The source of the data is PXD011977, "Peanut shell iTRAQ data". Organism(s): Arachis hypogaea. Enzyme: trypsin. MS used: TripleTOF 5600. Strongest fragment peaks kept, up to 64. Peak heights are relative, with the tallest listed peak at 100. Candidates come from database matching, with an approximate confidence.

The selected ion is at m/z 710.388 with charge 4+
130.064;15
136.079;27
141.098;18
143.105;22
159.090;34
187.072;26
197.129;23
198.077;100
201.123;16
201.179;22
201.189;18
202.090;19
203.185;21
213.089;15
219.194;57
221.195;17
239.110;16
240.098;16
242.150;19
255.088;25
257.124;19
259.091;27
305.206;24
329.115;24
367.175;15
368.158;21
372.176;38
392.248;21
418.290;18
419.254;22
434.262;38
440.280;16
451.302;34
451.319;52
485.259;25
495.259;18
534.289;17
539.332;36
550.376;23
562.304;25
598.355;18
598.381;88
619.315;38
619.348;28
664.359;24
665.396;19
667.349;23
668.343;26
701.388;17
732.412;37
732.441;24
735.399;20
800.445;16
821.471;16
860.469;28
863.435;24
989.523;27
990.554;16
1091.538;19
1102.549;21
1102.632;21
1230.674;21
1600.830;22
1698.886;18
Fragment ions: 451.319 [y1 +K[+304.2054]]; 598.381 [y2 +F]; 434.262 [b1 +[+304.2054]-E]; 562.304 [b2 +Q]; 732.412 [b4 +GI]; 860.469 [b5 +Q]; 989.523 [b6 +E]; 1230.674 [b8 +IQ]
Shortlist: {"[+304.2054]-EQGIQEIQQQIGEVNEIFK[+304.2054]": 0.90}
Molecular formula: C111[13C]14H204N32[15N]2O40
Matched intensity: 19%
Observed mass: 2837.523 Da